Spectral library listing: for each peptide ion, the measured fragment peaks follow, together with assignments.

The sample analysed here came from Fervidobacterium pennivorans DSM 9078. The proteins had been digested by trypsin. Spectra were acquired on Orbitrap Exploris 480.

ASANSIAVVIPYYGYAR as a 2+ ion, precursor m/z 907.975
- 136.075	6 "imm. Y"
- 157.133	5
- 171.112	2
- 173.092	2
- 175.119	3 "y1"
- 185.128	5
- 192.101	2
- 199.107	2
- 226.561	1
- 235.107	1
- 237.123	3
- 247.107	13
- 256.165	1
- 265.118	5
- 273.120	2
- 286.176	4
- 318.144	27
- 336.155	11
- 339.204	2
- 344.158	2 "b4"
- 357.213	3
- 362.170	1
- 389.181	6
- 407.192	4
- 413.174	1 "b5-H2O"
- 421.244	6
- 439.230	2
- 449.241	3
- 475.254	1
- 492.284	1
- 502.268	1
- 510.266	3
- 526.260	1 "b6-H2O"
- 576.280	3
- 576.821	8
- 623.350	4
- 649.839	7
- 676.332	2
- 685.357	2
- 736.436	2
- 850.477	4
- 860.449	1
- 889.419	11 "y7"
- 978.523	1
- 1002.502	7 "y8"
- 1013.539	5
- 1055.583	2
- 1100.571	7
- 1101.571	9 "y9"
- 1152.635	16
- 1200.641	7 "y10"
- 1201.626	11
- 1254.646	2 "y11-NH3"
- 1271.675	13 "y11"
- 1280.661	3
- 1281.647	2
- 1298.671	100
- 1340.697	2
- 1351.701	1
- 1369.709	41
- 1384.760	2 "y12"
- 1471.792	1 "y13"
- 1482.793	6
- 1553.831	4
Posterior probability: 99%

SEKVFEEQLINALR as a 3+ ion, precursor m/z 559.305
- 120.081	11 "imm. F"
- 129.102	17
- 130.086	3
- 136.076	4
- 143.118	4
- 147.112	9
- 157.133	8
- 169.133	83
- 172.116	4
- 173.128	4
- 175.089	4
- 175.118	9 "y1"
- 185.128	5
- 189.086	6 "a2"
- 197.128	3
- 199.180	4
- 201.123	3
- 203.085	5
- 217.082	5 "b2"
- 217.136	100
- 219.133	5
- 226.552	25
- 228.106	3
- 231.148	3
- 245.078	3
- 245.131	40
- 258.160	3
- 260.196	8
- 288.203	3 "y2"
- 299.172	3
- 316.113	6
- 316.168	19
- 358.160	4
- 359.239	4 "y3"
- 371.194	3
- 373.280	5
- 412.254	3
- 425.200	3 "b7++"
- 429.198	12
- 444.243	4 "b4"
- 472.242	3
- 473.283	26 "y4"
- 500.233	12
- 502.329	6
- 514.280	4
- 541.312	2
- 542.286	6
- 585.321	4
- 586.367	26 "y5"
- 591.314	3 "b5"
- 613.317	12
- 617.351	8
- 673.383	3
- 688.384	27
- 699.453	14 "y6"
- 720.356	5 "b6"
- 761.391	3
- 801.468	24
- 803.459	3
- 827.505	3 "y7"
- 849.398	4 "b7"
- 872.507	74
- 977.458	6 "b8"
- 1003.548	14
Posterior probability: 99%

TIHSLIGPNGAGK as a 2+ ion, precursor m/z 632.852
- 120.081	10
- 129.102	96 "y1-H2O"
- 130.086	19 "y1-NH3"
- 136.075	20
- 147.112	35 "y1"
- 175.118	14
- 186.123	18 "y2-H2O"
- 187.143	65 "a2"
- 201.122	12 "int(SL)"
- 204.133	39 "y2"
- 207.112	29
- 215.138	7 "b2"
- 225.097	41 "int(HS)"
- 226.560	33
- 229.117	13
- 235.107	8
- 240.133	7
- 251.150	10 "int(IH)"
- 254.149	7
- 261.122	19
- 275.171	9 "y3"
- 278.112	9
- 279.144	10
- 290.160	9
- 332.191	16 "y4"
- 334.188	12 "b3-H2O"
- 338.179	14 "int(IHS)"
- 352.197	60 "b3"
- 366.176	8
- 374.203	14
- 387.184	11
- 397.179	7 "int(PNGAG)"
- 421.218	15 "b4-H2O"
- 439.228	26 "b4"
- 447.227	10
- 451.262	13 "int(IHSL)"
- 458.275	12
- 486.269	9
- 502.295	9
- 504.286	7
- 508.278	7
- 516.780	53 "y11-H2O++"
- 517.289	44
- 525.786	80 "y11++"
- 530.300	13
- 534.303	25 "b5-H2O"
- 543.286	29 "y6"
- 552.312	19 "b5"
- 582.297	11
- 583.274	11
- 600.308	100 "y7"
- 615.345	10
- 623.839	7
- 624.340	9 "prec-NH3++"
- 665.398	11 "b6"
- 713.394	52 "y8"
- 722.414	8 "b7"
- 759.340	16
- 760.354	8
- 826.476	41 "y9"
- 873.444	8
- 895.495	7 "y10-H2O"
- 913.505	91 "y10"
- 1050.569	37 "y11"
Posterior probability: 99%

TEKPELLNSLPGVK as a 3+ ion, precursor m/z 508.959
- 120.080	35
- 129.102	67 "y1-H2O"
- 130.065	9
- 130.086	14 "y1-NH3"
- 133.043	6
- 136.075	58
- 147.113	33 "y1"
- 155.081	18
- 159.092	13
- 170.060	6
- 173.127	7
- 175.119	13
- 178.052	7
- 183.150	6
- 200.630	9 "y4++"
- 201.124	8
- 203.102	17 "a2"
- 210.025	37
- 212.021	13
- 215.139	10
- 226.155	13
- 226.543	49
- 227.102	13
- 228.132	9
- 231.097	13 "b2"
- 243.134	6
- 246.183	6 "y2"
- 249.159	12
- 254.150	21 "int(PGV)"
- 260.197	6
- 272.071	6
- 276.100	9
- 289.097	7
- 297.155	6
- 303.203	9 "y3"
- 335.692	13
- 340.184	18 "int(PEL)"
- 359.190	7 "b3"
- 365.178	9
- 400.255	100 "y4"
- 468.280	14 "int(KPEL)"
- 472.263	9
- 513.341	9 "y5"
- 537.311	13
- 585.286	13 "b5"
- 600.375	19 "y6"
- 619.312	8
- 662.348	7
- 670.379	7 "a6"
- 680.357	7 "b6-H2O"
- 684.383	6
- 696.394	7 "y7-H2O"
- 697.376	7 "y7-NH3"
- 698.372	49 "b6"
- 706.360	7
- 714.413	46 "y7"
- 725.375	6
- 742.360	7
- 757.339	9
- 779.348	6
- 810.474	6 "y8-NH3"
- 811.462	9 "b7"
- 827.492	7 "y8"
- 842.438	7
Posterior probability: 99%